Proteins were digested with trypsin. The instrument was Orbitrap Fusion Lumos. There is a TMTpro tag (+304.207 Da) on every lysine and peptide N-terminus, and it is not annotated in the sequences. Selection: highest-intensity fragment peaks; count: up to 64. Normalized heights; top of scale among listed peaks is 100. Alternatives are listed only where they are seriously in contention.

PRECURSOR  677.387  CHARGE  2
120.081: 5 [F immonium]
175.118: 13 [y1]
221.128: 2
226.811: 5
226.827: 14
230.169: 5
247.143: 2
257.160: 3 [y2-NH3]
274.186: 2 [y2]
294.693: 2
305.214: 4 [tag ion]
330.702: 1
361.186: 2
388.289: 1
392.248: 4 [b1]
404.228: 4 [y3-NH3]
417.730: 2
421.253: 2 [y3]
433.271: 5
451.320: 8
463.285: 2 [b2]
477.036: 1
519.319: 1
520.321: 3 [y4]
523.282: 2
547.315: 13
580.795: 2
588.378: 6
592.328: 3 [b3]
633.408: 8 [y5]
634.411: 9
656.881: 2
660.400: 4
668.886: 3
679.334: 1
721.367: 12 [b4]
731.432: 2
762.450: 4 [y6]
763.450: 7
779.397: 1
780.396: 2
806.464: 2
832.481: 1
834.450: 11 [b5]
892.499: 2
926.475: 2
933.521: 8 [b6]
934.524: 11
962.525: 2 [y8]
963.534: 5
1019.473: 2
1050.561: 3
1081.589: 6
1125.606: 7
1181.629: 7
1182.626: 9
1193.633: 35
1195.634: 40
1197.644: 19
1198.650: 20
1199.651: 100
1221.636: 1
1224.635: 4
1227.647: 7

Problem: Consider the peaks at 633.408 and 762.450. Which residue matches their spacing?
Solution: Measured gap 129.042 versus residue mass 129.043: a match to glutamate (E).

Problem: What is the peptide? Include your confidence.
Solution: SAEELVFVR (confidence 99%)